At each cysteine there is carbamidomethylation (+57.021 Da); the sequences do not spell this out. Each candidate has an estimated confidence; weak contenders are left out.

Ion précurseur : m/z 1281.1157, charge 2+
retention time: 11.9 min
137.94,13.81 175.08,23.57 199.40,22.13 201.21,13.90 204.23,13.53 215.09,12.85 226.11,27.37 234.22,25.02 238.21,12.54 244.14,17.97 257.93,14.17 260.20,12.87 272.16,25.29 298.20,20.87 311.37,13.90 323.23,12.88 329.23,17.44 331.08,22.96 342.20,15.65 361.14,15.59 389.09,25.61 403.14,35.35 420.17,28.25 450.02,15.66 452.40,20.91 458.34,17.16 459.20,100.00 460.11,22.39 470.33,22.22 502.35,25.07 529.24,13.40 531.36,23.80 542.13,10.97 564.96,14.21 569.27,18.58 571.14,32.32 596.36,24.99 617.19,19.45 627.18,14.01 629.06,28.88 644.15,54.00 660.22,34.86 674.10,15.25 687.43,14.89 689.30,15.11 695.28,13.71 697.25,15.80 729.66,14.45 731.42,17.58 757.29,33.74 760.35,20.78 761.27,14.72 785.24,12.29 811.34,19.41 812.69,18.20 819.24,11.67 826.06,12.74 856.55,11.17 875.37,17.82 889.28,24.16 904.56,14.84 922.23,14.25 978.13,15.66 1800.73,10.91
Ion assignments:
234.22	y2 +SK
459.20	y4 +PQ
644.15	y6 +GQ
757.29	y7 +L
856.55	y8 +V
201.21	b2 +AE
272.16	b3 +A
403.14	b4 +M
531.36	b5 +Q
660.22	b6 +E
731.42	b7 +A
569.27	y5-H2O
627.18	y6-NH3
244.14	a3
460.11	y4 isotope
Top hit: AEAMQEASEAVPSGM(ox)LSVLGQPQSK
Match confidence: near certain, 99%
Alternative assignments: nothing close
Molecular formula: C106H177N29O40S2 | Theoretical neutral mass: 2560.2149 Da | Error: +0.8 ppm | Bond coverage: 11 of 24 | Precursor neutral mass: 2560.217 Da | Residues the ladder does not order: A1-E2, S8-S17, G20-Q21, P22-Q23, S24-K25

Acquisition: Protein cleavage by trypsin. The mass spectrometer used for acquisition was Orbitrap Fusion Lumos. The fragment scans are low resolution (about ±0.5 m/z).